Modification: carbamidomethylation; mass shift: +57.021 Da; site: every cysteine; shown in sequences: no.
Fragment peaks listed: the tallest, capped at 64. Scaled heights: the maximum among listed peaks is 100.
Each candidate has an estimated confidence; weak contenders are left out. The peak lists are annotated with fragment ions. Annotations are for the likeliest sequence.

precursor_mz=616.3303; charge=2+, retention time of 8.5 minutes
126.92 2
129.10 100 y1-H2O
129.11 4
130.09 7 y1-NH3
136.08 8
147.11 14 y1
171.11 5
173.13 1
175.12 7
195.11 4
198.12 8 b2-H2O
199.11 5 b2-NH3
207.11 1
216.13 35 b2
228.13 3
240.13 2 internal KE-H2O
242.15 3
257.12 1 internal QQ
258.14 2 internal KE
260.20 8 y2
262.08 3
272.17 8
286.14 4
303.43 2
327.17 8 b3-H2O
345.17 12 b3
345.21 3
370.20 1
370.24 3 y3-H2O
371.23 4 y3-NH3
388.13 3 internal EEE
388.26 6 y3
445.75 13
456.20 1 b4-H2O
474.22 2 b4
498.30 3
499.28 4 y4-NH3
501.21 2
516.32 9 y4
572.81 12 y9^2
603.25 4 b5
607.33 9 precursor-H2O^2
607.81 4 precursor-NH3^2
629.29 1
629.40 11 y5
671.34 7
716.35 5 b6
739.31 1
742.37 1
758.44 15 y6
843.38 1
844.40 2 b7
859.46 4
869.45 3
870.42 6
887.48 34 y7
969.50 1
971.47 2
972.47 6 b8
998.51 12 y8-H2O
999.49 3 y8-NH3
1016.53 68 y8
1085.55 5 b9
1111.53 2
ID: SKEEEIQQLK
Reliability: almost certain
Modifications: none; Formula: C52H90N14O20; Bond coverage: 9 of 9; Precursor neutral mass: 1230.646 Da; Stretches of unproven order: none

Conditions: The sample was digested using trypsin. Spectra were acquired by HCD fragmentation.